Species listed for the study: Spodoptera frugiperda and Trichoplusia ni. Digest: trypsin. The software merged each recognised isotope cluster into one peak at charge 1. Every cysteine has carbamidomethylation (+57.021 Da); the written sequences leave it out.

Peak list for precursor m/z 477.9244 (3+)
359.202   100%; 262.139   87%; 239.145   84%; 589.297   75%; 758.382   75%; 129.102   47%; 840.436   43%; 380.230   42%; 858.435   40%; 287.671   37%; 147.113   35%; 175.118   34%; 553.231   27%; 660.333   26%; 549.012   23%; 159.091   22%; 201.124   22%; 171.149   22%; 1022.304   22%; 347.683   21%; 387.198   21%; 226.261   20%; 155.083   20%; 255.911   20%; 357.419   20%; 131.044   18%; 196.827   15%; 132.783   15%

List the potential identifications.
KGPPPPPTATEPSR, 99%

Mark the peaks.
155.08 [internal-GP], 175.12 [y1], 239.15 [b5²⁺], 287.67 [b6²⁺], 359.20 [y3], 380.23 [b4], 589.30 [y5], 660.33 [y6], 840.44 [y8-H2O], 858.44 [y8]

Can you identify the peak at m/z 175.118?
The peak at m/z 175.118 is the ion y1, which here means the last residue (R), charge 1+.